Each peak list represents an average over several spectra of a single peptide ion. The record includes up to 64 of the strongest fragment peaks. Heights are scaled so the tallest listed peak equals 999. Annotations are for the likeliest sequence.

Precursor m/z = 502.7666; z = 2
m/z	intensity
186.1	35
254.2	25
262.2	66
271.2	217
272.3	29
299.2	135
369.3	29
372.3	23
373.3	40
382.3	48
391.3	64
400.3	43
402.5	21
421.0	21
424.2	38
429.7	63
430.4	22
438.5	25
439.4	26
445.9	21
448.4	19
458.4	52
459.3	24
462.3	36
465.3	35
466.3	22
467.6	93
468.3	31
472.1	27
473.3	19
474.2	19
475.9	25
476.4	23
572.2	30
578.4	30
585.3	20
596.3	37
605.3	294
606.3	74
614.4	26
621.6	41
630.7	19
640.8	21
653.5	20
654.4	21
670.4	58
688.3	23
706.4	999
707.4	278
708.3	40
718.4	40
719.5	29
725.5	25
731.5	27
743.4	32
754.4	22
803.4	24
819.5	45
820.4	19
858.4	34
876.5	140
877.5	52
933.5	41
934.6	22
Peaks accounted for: [(262.2, "y(2)"), (391.3, "y(3)"), (605.3, "y(5)"), (706.4, "y(6)"), (819.5, "y(7)"), (876.5, "y(8)"), (933.5, "y(9)"), (467.6, "y(9)^2+"), (186.1, "b(3)"), (299.2, "b(4)"), (400.3, "b(5)"), (614.4, "b(7)"), (743.4, "b(8)"), (373.3, "y(3)-H2O"), (688.3, "y(6)-H2O"), (382.3, "b(5)-H2O"), (596.3, "b(7)-H2O"), (725.5, "b(8)-H2O"), (271.2, "a(4)"), (606.3, "y(5) M+1"), (707.4, "y(6) M+1"), (820.4, "y(7) M+1"), (877.5, "y(8) M+1"), (934.6, "y(9) M+1")]
ID: AGGITTLEDK
P(correct): 99%
PTMs: none
Calculated monoisotopic mass: 1003.5186 Da
Share of listed intensity explained: 71%
Bond coverage: 7 of 9
Protein's organism: Escherichia coli

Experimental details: Taxonomy: Escherichia coli. The spectra were recorded with CID fragmentation. Low-resolution MS/MS; allow 0.5 m/z on fragment masses.